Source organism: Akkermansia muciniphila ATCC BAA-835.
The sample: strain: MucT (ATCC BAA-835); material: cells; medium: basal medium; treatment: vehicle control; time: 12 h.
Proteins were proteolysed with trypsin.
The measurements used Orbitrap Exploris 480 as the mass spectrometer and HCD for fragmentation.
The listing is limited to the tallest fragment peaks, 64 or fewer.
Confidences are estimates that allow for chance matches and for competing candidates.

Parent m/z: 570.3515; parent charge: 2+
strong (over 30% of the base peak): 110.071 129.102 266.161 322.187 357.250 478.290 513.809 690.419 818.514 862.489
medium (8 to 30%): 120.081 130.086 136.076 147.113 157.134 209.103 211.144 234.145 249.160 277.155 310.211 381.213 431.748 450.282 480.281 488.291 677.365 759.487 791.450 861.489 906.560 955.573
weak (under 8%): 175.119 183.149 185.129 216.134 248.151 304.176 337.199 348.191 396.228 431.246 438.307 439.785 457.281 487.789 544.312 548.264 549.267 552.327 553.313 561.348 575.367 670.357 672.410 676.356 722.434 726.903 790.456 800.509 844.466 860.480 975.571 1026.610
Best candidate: IAHKPLVFSK [0.99]
Theoretical neutral mass: 1138.6863 Da
Explained intensity: 72%
From protein: Phospholipid/glycerol acyltransferase (Amuc_0339, B2UMX2)
Taxon: Akkermansia muciniphila
Residues whose order the peaks leave open: P5-L6
Assignments:
m/z 110.071: immonium H
m/z 120.081: immonium F
m/z 129.102: y1-18
m/z 130.086: y1-17
m/z 147.113: y1
m/z 157.134: a2
m/z 183.149: internal PL-28
m/z 185.129: b2
m/z 209.103: internal AH
m/z 211.144: internal PL
m/z 216.134: y2-18
m/z 234.145: y2
m/z 266.161: internal HK
m/z 304.176: b3-18
m/z 310.211: internal PLV
m/z 322.187: b3
m/z 337.199: y6-17(2+)
m/z 381.213: y3
m/z 438.307: internal KPLV
m/z 450.282: b4
m/z 457.281: internal PLVF
m/z 478.290: y8(2+)
m/z 480.281: y4
m/z 488.291: b9-18(2+)
m/z 513.809: y9(2+)
m/z 544.312: internal PLVFS
m/z 561.348: prec-18(2+)
m/z 672.410: y6-18
m/z 690.419: y6
m/z 759.487: b7
m/z 800.509: y7-18
m/z 818.514: y7
m/z 906.560: b8
m/z 955.573: y8
m/z 975.571: b9-18
m/z 1026.610: y9